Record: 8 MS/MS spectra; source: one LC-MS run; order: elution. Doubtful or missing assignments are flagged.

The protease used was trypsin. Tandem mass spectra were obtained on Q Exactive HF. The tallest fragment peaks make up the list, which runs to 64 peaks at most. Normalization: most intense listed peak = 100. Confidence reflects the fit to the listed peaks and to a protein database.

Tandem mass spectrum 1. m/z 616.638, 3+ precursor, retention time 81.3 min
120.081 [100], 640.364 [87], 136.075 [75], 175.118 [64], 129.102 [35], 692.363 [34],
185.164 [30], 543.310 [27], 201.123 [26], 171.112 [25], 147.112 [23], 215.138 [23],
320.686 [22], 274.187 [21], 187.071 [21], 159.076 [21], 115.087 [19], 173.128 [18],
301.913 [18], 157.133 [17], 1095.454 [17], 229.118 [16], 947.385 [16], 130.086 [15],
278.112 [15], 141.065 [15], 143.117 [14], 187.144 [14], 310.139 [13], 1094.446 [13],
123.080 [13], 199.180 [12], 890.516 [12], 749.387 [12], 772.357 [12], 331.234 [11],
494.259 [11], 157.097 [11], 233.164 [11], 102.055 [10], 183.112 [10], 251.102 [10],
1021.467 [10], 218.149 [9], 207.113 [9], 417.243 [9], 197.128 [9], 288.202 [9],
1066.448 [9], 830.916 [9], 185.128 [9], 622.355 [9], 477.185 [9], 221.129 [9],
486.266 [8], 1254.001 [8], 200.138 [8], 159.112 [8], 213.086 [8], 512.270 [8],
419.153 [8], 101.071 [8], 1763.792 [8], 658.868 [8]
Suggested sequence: ADYNPDRDFLPPDLAK at M+1, confident
Calculated mass: 1845.8897 Da
Share of listed intensity explained: 58%
Backbone bonds with an ion: 10 of 15
Annotated peaks:
| m/z | ion |
|---|---|
| 120.081 | Imm-F |
| 129.102 | y1-H2O |
| 130.086 | y1-NH3 |
| 136.075 | Imm-Y |
| 147.112 | y1 |
| 157.133 | internal LA-CO |
| 159.076 | a2 |
| 185.128 | internal LA |
| 187.071 | b2 |
| 200.138 | y2-H2O |
| 201.123 | y2-NH3 |
| 213.086 | internal PD |
| 218.149 | y2 |
| 229.118 | internal DL |
| 278.112 | internal YN |
| 310.139 | internal PPD |
| 320.686 | y6^2+ |
| 331.234 | y3 |
| 494.259 | internal PPDLA |
| 543.310 | y5 |
| 622.355 | y6-H2O |
| 640.364 | y6 |
| 692.363 | y12^2+ |
| 749.387 | y13^2+ |
| 830.916 | y14^2+ |
| 947.385 | b8 |
| 1066.448 | a9 |
| 1094.446 | b9 |
| 1095.454 | b9 M+1 |

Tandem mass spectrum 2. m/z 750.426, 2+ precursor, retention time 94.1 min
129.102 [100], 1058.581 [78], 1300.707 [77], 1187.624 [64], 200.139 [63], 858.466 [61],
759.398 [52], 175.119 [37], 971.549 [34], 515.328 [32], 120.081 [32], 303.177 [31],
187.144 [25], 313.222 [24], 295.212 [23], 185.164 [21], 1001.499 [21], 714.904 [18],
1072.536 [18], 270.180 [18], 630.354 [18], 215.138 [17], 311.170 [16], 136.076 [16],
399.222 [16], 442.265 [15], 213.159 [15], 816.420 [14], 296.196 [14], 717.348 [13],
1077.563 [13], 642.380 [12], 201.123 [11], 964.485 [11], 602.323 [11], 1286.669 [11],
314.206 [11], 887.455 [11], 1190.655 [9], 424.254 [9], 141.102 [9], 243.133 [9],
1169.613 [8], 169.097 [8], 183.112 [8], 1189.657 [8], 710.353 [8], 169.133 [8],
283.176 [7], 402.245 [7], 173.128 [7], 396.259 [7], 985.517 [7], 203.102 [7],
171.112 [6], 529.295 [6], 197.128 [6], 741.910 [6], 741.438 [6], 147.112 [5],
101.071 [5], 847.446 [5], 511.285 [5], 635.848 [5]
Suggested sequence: AKLESLVEDLVNR[+14.0157], tentative
Annotated peaks:
| m/z | ion |
|---|---|
| 173.128 | internal SL-CO |
| 183.112 | b2-NH3 |
| 185.164 | internal LV-CO |
| 200.139 | b2 |
| 201.123 | internal SL |
| 213.159 | internal LV |
| 215.138 | internal LE-CO |
| 243.133 | internal LE |
| 295.212 | b3-H2O |
| 296.196 | b3-NH3 |
| 303.177 | y2 |
| 313.222 | b3 |
| 402.245 | y3 |
| 424.254 | b4-H2O |
| 442.265 | b4 |
| 511.285 | b5-H2O |
| 515.328 | y4 |
| 529.295 | b5 |
| 630.354 | y5 |
| 642.380 | b6 |
| 714.904 | y12^2+ |
| 741.910 | precursor-NH3^2+ |
| 759.398 | y6 |
| 858.466 | y7 |
| 971.549 | y8 |
| 985.517 | b9 |
| 1058.581 | y9 |
| 1169.613 | y10-H2O |
| 1187.624 | y10 |
| 1300.707 | y11 |

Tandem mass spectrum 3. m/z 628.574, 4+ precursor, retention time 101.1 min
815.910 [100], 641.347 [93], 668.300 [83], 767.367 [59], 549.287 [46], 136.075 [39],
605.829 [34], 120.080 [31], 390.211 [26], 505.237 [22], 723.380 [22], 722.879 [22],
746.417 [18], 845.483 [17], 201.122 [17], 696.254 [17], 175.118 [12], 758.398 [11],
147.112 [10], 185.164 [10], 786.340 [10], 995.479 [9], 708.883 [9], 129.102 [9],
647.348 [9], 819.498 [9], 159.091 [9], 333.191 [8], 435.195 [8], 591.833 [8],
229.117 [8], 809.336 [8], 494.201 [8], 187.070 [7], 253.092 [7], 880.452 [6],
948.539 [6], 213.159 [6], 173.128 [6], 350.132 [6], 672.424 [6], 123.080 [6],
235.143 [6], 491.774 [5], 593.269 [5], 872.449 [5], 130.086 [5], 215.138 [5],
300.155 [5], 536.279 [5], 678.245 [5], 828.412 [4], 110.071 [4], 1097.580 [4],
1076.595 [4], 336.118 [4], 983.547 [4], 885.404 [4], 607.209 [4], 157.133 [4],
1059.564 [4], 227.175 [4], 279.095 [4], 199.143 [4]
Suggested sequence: RYDVLVVHDLAYADIVYDGWK at M+1, confident
Calculated mass: 2509.2642 Da
Share of listed intensity explained: 80%
Backbone bonds with an ion: 17 of 20
Annotated peaks:
| m/z | ion |
|---|---|
| 110.071 | Imm-H |
| 129.102 | y1-H2O |
| 130.086 | y1-NH3 |
| 136.075 | Imm-Y |
| 147.112 | y1 |
| 159.091 | Imm-W |
| 185.164 | internal VL-CO |
| 187.070 | internal AD |
| 199.143 | internal VV |
| 201.122 | internal DL-CO |
| 213.159 | internal VL |
| 229.117 | internal DL |
| 253.092 | internal HD |
| 279.095 | internal YD |
| 300.155 | internal DLA |
| 333.191 | y2 |
| 336.118 | internal YDG |
| 350.132 | internal YAD |
| 390.211 | y3 |
| 435.195 | b3 |
| 491.774 | b8^2+ |
| 505.237 | y4 |
| 549.287 | b9^2+ |
| 605.829 | b10^2+ |
| 641.347 | b11^2+ |
| 647.348 | b5 |
| 668.300 | y5 |
| 722.879 | b12^2+ |
| 723.380 | b12^2+ M+1 |
| 746.417 | b6 |
| 758.398 | b13^2+ |
| 767.367 | y6 |
| 815.910 | b14^2+ |
| 845.483 | b7 |
| 872.449 | b15^2+ |
| 880.452 | y7 |
| 995.479 | y8 |

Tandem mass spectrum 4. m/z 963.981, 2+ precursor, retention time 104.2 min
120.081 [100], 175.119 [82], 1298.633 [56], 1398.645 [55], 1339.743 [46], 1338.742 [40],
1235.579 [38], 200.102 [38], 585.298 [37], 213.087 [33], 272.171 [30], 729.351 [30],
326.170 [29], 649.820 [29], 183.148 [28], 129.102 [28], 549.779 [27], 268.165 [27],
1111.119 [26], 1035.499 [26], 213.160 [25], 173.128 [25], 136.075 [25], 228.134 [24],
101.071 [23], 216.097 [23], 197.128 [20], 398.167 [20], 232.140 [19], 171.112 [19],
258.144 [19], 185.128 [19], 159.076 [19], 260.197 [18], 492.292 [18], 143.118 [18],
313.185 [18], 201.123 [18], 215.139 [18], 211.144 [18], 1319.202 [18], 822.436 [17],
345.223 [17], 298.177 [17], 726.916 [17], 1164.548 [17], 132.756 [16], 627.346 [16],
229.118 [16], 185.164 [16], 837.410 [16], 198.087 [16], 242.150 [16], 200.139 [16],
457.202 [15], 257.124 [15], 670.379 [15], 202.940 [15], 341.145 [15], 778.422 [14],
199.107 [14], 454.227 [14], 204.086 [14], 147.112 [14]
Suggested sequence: LGPLM[+15.9949]YAEEEGEVFLGR at M+1, fairly confident
Calculated mass: 1924.9241 Da
Share of listed intensity explained: 30%
Backbone bonds with an ion: 10 of 16
Annotated peaks:
| m/z | ion |
|---|---|
| 120.081 | Imm-F |
| 136.075 | Imm-Y |
| 143.118 | a2 |
| 171.112 | b2 |
| 175.119 | y1 |
| 232.140 | y2 |
| 268.165 | b3 |
| 345.223 | y3 |
| 492.292 | y4 |
| 627.346 | b6-CH4SO |
| 1035.499 | y9 |
| 1164.548 | y10 |
| 1235.579 | y11 |
| 1398.645 | y12 |

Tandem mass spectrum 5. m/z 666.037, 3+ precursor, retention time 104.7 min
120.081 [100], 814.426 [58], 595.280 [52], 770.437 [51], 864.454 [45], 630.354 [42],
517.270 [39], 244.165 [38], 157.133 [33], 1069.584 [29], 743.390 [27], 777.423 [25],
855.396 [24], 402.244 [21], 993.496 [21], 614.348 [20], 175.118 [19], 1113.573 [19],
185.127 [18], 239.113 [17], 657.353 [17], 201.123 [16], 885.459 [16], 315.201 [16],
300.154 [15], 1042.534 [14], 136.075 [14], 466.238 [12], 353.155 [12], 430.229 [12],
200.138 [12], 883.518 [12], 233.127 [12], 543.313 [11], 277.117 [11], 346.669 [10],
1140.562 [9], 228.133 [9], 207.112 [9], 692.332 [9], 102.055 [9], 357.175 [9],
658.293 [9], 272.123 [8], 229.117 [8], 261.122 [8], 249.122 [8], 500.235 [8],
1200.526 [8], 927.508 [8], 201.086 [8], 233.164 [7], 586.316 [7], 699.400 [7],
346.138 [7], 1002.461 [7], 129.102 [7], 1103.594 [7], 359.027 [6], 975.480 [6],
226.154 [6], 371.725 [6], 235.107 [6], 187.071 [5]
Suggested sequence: no reliable match

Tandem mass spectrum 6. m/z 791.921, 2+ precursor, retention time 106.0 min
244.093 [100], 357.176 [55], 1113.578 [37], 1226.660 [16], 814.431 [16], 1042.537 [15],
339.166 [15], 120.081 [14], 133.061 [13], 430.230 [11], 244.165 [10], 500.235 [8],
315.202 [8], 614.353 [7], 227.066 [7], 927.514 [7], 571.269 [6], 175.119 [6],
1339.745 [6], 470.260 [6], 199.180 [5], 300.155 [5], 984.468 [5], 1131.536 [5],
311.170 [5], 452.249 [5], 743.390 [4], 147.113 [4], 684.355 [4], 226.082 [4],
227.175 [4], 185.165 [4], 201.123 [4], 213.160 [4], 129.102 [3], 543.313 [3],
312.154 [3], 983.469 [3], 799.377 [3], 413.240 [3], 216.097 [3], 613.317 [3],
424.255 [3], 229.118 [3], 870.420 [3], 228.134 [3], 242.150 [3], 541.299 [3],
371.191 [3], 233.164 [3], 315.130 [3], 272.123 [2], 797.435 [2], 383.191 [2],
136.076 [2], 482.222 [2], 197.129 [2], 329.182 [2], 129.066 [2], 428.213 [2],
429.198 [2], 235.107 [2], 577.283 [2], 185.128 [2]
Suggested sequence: no confident match

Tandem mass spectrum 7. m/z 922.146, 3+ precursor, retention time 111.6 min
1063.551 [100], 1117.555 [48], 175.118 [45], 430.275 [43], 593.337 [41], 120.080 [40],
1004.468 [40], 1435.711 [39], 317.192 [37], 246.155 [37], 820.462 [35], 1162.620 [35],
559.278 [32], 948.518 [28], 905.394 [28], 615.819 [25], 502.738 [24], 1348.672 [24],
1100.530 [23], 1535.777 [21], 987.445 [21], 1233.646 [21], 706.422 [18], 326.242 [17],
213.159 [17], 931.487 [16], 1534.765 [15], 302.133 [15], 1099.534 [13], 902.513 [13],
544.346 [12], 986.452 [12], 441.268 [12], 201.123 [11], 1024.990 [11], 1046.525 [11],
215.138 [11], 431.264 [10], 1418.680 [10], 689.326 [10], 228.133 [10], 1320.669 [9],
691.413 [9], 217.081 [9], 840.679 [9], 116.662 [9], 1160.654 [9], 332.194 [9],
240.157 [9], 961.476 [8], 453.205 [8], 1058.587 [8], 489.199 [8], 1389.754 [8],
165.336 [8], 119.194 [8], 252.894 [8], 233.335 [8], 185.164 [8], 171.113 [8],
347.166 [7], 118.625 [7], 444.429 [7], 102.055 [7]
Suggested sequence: LNNM[+15.9949]SLTDVLIVSDAVDQNLYLAAR, leaning
Annotated peaks:
| m/z | ion |
|---|---|
| 171.113 | internal AV |
| 175.118 | y1 |
| 185.164 | internal VL-CO |
| 201.123 | internal SL |
| 213.159 | internal VL |
| 215.138 | internal LT |
| 217.081 | internal TD |
| 228.133 | b2 |
| 246.155 | y2 |
| 302.133 | internal VSD |
| 317.192 | y3 |
| 326.242 | internal VLI |
| 430.275 | y4 |
| 441.268 | internal DVLI |
| 593.337 | y5 |
| 689.326 | b6 |
| 706.422 | y6 |
| 820.462 | y7 |
| 905.394 | b8 |
| 931.487 | y8-NH3 |
| 948.518 | y8 |
| 986.452 | b9-H2O |
| 987.445 | b9-NH3 |
| 1004.468 | b9 |
| 1046.525 | y9-NH3 |
| 1063.551 | y9 |
| 1099.534 | b10-H2O |
| 1100.530 | b10-NH3 |
| 1117.555 | b10 |
| 1162.620 | y10 |
| 1233.646 | y11 |
| 1348.672 | y12 |
| 1418.680 | y13-NH3 |
| 1435.711 | y13 |

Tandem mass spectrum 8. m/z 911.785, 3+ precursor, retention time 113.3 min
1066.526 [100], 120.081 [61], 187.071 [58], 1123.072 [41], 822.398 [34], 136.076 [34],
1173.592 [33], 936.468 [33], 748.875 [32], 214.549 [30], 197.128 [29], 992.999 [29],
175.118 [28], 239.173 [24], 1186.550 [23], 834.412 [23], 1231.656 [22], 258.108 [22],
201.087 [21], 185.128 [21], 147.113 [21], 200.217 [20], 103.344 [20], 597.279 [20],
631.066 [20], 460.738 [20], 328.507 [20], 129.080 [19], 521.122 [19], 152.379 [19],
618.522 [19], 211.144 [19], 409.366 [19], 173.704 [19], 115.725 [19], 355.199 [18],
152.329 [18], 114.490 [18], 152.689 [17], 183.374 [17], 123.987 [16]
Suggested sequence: DAAETLFNNLFFSPERYDLSAVGR at M+1, fairly confident
Calculated mass: 2731.3242 Da
Share of listed intensity explained: 42%
Backbone bonds with an ion: 8 of 23
Annotated peaks:
| m/z | ion |
|---|---|
| 120.081 | Imm-F |
| 136.076 | Imm-Y |
| 175.118 | y1 |
| 187.071 | b2 |
| 201.087 | internal AE |
| 258.108 | b3 |
| 748.875 | y13^2+ |
| 992.999 | y17^2+ |
| 1066.526 | y18^2+ |
| 1123.072 | y19^2+ |
| 1173.592 | y20^2+ |